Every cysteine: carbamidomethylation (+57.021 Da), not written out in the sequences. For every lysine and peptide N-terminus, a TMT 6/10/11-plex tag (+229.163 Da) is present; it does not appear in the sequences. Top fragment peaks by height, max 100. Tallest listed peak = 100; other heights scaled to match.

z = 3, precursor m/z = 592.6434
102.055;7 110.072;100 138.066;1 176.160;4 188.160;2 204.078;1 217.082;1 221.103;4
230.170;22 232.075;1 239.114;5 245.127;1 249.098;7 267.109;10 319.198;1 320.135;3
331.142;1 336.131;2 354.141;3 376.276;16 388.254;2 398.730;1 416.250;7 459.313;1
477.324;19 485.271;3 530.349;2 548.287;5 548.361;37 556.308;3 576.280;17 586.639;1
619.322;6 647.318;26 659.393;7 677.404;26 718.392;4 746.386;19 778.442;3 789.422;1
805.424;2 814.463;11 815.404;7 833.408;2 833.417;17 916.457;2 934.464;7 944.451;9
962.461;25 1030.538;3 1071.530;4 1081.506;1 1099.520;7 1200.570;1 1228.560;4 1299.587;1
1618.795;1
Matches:
1. WCAVSEHEATK 0.99
PTMs: only the fixed ones | Molecular formula: C72[13C]8H124N18[15N]2O23S | Monoisotopic mass: 1774.9078 Da | Error: +0.3 ppm | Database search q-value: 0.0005 | Protein match: Serotransferrin (TF, P02787) | Protein's organism: Homo sapiens | Observed mass: 1774.908 Da | Order not fixed by the main ion series: none
Peak labels: 102.055 = E immonium, 110.072 = H immonium, 204.078 = internal-CA-CO, 217.082 = internal-SE, 230.170 = intact tag, 232.075 = internal-CA, 239.114 = internal-EH-CO, 249.098 = internal-EH-H2O, 267.109 = internal-EH, 331.142 = internal-CAV, 336.131 = internal-SEH-H2O, 354.141 = internal-SEH, 376.276 = y(1), 388.254 = a(1), 398.730 = y(5)-H2O++, 416.250 = b(1), 459.313 = y(2)-H2O, 477.324 = y(2), 530.349 = y(3)-H2O, 548.287 = a(2), 548.361 = y(3), 576.280 = b(2), 586.639 = precursor-H2O+++, 619.322 = a(3), 647.318 = b(3), 659.393 = y(4)-H2O, 677.404 = y(4), 718.392 = a(4), 746.386 = b(4), 805.424 = a(5), 814.463 = y(5), 815.404 = b(5)-H2O, 833.417 = b(5), 934.464 = a(6), 944.451 = b(6)-H2O, 962.461 = b(6), 1030.538 = y(7), 1071.530 = a(7), 1081.506 = b(7)-H2O, 1099.520 = b(7), 1200.570 = a(8), 1228.560 = b(8)

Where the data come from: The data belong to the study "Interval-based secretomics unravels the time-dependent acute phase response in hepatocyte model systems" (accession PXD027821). The biological material was derived from Homo sapiens. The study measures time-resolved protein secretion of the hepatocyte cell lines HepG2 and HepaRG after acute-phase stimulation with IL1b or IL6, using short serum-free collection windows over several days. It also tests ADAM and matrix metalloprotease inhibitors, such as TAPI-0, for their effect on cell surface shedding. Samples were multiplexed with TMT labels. Conditions of this sample: material: secretome (cell culture supernatant). Protease used: trypsin. What were the spectra measured on? Q Exactive.